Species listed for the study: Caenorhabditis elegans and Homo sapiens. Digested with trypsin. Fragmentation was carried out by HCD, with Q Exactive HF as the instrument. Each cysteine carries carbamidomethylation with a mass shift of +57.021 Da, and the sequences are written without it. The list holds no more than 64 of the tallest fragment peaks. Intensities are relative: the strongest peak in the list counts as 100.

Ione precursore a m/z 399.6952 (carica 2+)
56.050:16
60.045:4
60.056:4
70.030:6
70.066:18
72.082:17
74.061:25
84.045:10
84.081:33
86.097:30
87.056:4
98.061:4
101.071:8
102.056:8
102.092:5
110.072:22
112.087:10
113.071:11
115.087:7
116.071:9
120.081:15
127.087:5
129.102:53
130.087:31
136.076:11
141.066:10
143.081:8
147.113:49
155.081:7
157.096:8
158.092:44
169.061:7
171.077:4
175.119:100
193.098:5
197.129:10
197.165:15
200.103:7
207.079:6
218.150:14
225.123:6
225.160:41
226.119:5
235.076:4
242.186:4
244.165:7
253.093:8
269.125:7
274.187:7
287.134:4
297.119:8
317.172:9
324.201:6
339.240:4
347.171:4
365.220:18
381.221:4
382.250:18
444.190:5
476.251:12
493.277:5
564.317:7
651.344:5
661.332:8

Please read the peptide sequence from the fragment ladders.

Precursor record: m/z 399.6952 | charge 2+ | neutral mass 797.376 Da.

Starting from water plus a proton (19.018), the y series reads from the C-terminus:
y1 147.113: +128.095 = K
y2 218.150: +71.037 = A
y3 365.220: +147.070 = F
y4 493.277: +128.057 = Q
y5 564.317: +71.040 = A
y6 651.344: +87.027 = S
Spacing between the final y ion and MH+: 147.04 = M(+15.99)

With a calculated mass of 797.374 Da, M(ox)SAQFAK is the matched peptide.

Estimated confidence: very strong, 99%
Explained peaks: 147.113 (y1) | 218.150 (y2) | 365.220 (y3) | 493.277 (y4) | 564.317 (y5) | 651.344 (y6) | 235.076 (b2) | 129.102 (y1-H2O) | 130.087 (y1-NH3) | 476.251 (y4-NH3) | 317.172 (y6-H2O²⁺) | 171.077 (b2-CH4SO) | 207.079 (a2) | 269.125 (internal SAQ-H2O) | 287.134 (internal SAQ) | 347.171 (internal AQF) | 60.045 (immonium S) | 84.045 (immonium Q-NH3) | 84.081 (immonium K-NH3) | 101.071 (immonium Q) | 120.081 (immonium F)